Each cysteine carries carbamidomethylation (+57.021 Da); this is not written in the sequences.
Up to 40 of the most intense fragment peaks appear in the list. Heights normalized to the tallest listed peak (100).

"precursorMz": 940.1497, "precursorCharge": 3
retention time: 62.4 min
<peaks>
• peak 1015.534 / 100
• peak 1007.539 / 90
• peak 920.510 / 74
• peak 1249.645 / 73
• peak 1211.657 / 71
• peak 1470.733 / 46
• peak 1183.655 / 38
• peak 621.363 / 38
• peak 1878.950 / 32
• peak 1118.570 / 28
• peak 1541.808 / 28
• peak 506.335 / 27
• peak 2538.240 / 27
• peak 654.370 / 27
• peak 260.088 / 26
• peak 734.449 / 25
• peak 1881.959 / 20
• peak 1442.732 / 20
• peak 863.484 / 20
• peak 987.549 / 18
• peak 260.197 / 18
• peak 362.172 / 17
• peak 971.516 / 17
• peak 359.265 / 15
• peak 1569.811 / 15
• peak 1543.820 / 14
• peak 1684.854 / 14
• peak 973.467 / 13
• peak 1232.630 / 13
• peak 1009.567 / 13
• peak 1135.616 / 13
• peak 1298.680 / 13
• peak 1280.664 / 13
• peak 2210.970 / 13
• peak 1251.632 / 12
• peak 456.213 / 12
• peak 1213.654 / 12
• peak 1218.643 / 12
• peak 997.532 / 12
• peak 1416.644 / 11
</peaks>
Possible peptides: no reliable match

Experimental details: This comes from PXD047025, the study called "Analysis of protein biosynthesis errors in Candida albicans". Sample: Candida albicans. Glass-bead lysis, then 12% SDS-PAGE with 8 gel fractions per lane and in-gel tryptic digestion. C18 nanoLC with a 92 min gradient on a Q Exactive, DDA top-10 HCD. Reinjections used exclusion lists of the most abundant peptides. The sample: strain: T0; genotype: wild type; material: cells; medium: YPD; time: exponential phase (OD 1.0-1.5). Digestion enzyme: trypsin. The instrument was Q Exactive.